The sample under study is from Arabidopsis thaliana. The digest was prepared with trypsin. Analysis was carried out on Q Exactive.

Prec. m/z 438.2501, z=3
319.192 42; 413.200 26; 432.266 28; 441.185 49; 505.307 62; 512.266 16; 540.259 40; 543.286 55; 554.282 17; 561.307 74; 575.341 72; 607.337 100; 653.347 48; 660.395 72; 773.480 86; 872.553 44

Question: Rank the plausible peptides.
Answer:
1. VGM(ox)HVIVEITAK (0.99)

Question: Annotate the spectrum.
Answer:
* 505.307 = y9++
* 512.266 = a5
* 540.259 = b5
* 607.337 = y11++
* 653.347 = b6
* 660.395 = y6
* 773.480 = y7
* 872.553 = y8

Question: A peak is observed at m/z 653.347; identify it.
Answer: m/z 653.347 is identified as b6, representing the first 6 residues (VGMHVI), charge 1+.

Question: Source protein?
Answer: Protein PLASTID TRANSCRIPTIONALLY ACTIVE 10 (PTAC10, F4JF21), residues 316 to 327 (shared; other genes: 1).

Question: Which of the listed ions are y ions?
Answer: y6, y7, y8, y9 and y11.

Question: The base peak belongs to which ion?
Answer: The signal at m/z 607.337 is annotated y11++: the last 11 residues (GMHVIVEITAK), charge 2+.